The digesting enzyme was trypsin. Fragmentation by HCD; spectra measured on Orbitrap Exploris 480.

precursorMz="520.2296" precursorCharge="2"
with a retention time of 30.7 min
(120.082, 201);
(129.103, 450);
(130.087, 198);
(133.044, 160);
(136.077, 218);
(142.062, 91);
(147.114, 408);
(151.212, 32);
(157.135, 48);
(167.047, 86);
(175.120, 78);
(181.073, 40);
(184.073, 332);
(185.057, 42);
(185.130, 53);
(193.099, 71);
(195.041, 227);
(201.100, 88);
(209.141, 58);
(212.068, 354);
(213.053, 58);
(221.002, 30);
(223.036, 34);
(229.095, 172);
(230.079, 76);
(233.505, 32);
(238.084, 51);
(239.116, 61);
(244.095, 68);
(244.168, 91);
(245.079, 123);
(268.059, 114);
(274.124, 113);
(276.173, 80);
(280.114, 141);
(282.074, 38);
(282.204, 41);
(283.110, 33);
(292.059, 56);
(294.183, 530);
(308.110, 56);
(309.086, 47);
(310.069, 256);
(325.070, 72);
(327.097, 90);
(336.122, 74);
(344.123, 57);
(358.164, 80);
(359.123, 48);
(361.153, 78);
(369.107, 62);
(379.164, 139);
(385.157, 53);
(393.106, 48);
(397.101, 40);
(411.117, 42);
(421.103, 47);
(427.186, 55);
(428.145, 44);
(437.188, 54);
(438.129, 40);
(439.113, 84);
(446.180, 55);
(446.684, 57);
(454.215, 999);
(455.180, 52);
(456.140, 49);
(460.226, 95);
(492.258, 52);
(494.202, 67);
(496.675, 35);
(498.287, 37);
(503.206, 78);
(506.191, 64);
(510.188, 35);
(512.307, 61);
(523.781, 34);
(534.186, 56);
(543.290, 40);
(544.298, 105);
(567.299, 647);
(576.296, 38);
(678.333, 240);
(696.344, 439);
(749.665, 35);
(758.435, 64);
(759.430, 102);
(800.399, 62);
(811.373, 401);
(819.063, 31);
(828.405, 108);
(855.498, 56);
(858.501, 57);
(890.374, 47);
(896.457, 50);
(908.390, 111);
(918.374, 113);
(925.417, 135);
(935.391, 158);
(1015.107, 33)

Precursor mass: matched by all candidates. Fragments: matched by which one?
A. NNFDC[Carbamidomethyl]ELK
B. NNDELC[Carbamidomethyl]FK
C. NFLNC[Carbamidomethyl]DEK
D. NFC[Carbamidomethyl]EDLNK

Answer: B (NNDELC[Carbamidomethyl]FK). Matched b and y ions per candidate: 4 for A, 9 for B, 2 for C and 2 for D.

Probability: 99%
Ions assigned: 454.22: y3; 567.30: y4; 294.18: y2; 129.10: y1-H2O; 696.34: y5; 147.11: y1; 811.37: y6; 212.07: b2-NH3; 678.33: y5-H2O; 120.08: immonium F; 130.09: y1-NH3; 229.10: b2; 133.04: immonium C(cam); 280.11: int(C[Carbamidomethyl]F-CO); 925.42: y7; 245.08: int(DE); 274.12: int(LC[Carbamidomethyl]); 908.39: y7-NH3; 327.10: b3-NH3; 201.10: a2; 276.17: y2-H2O; 358.16: int(DEL); 230.08: int(ND); 344.12: b3; 308.11: int(C[Carbamidomethyl]F); 437.19: y3-NH3; 456.14: b4-NH3; 359.12: int(NDE)